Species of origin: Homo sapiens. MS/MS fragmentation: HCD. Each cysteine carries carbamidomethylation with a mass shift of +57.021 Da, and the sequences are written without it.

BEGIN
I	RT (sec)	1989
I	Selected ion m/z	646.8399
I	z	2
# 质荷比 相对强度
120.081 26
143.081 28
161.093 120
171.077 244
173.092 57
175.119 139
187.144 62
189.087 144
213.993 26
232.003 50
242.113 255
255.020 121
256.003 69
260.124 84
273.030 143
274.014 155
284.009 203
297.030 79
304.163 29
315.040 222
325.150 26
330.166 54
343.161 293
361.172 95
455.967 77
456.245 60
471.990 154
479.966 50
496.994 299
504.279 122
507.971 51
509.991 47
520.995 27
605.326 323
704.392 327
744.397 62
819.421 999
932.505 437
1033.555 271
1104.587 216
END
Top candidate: TSATIDVTTVER
ID confidence: 99%
Modifications: none
Monoisotopic mass: 1291.6620 Da
Precursor error: +2.5 ppm
Bonds covered: 9 of 11
Source protein: Protocadherin alpha-C1 (PCDHAC1, Q9H158)
Stretches of unproven order: T1-S2, T9-V10
Labelled peaks:
y1	175.119
y2	304.163
y4	504.279
y5	605.326
y6	704.392
y7	819.421
y8	932.505
y9	1033.555
y10	1104.587
b2	189.087
b3	260.124
b4	361.172
b2-H2O	171.077
b3-H2O	242.113
b4-H2O	343.161
b5-H2O	456.245
a2	161.093
internal AT	173.092
internal TID	330.166